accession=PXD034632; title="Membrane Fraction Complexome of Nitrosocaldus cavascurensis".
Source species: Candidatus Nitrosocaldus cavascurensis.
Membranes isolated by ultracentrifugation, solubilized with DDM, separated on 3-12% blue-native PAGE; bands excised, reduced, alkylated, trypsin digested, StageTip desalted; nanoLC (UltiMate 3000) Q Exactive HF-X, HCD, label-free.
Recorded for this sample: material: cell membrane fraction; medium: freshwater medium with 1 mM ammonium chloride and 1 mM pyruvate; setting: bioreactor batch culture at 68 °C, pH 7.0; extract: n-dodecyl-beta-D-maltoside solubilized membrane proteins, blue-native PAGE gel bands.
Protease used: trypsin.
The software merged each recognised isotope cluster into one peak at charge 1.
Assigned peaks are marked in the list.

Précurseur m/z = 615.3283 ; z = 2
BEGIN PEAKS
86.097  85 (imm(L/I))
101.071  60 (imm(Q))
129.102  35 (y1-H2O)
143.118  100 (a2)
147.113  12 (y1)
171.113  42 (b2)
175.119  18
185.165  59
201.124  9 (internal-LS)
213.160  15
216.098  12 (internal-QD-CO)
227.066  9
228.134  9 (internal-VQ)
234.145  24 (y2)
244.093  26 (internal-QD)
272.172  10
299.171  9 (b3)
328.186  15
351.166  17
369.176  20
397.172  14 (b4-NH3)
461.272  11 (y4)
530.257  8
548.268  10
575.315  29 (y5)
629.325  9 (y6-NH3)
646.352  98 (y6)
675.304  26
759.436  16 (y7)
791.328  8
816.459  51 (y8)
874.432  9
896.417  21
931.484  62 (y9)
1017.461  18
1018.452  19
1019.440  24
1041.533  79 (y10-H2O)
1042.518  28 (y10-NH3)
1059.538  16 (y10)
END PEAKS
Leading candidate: AVQDGIANNLSK
Posterior probability: 99%
Modifications: none | Explained intensity: 73% | Protein: ABC-type dipeptide/oligopeptide/nickel transport system, permease component (NCAV_1566, A0A2K5ASX2) | Protein positions: 168-179 | Taxon: Candidatus Nitrosocaldus | Neutral mass: 1228.642 Da | Order not fixed by the main ion series: A1-V2, N9-L10